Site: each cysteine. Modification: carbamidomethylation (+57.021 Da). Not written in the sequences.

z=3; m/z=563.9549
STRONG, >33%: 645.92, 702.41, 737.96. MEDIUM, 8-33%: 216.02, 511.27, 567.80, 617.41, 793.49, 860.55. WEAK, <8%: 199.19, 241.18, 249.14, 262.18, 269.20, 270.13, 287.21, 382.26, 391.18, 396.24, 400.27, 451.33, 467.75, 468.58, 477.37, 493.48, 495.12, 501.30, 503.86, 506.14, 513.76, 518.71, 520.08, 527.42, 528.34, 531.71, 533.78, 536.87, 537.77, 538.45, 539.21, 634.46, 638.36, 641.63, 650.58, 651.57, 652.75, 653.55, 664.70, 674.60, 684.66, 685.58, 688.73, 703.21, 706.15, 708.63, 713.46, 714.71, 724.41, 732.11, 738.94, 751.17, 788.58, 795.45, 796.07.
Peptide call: NTALGVISNWKDESR
Conf.: very strong
Modifications: none
Elemental formula: C72H116N22O25
Monoisotopic mass: 1688.8482 Da
Share of listed intensity explained: 65%
Precursor neutral mass: 1688.843 Da
Order not fixed by the main ion series: N9-D12, S14-R15
Marked peaks: 216.02 b2; 262.18 y2; 287.21 b3; 382.26 b4-H2O; 391.18 y3; 400.27 b4; 467.75 y7^2; 511.27 y8^2; 567.80 y9^2; 617.41 y10^2; 645.92 y11^2; 702.41 y12^2; 737.96 y13^2; 788.58 y14^2

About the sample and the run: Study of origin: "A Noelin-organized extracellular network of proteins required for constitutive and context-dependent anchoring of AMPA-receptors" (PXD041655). Species in the dataset: Mus musculus and Rattus norvegicus. The proteins had been digested by trypsin. Fragmentation was done with CID. Low-resolution MS/MS; allow 0.5 m/z on fragment masses.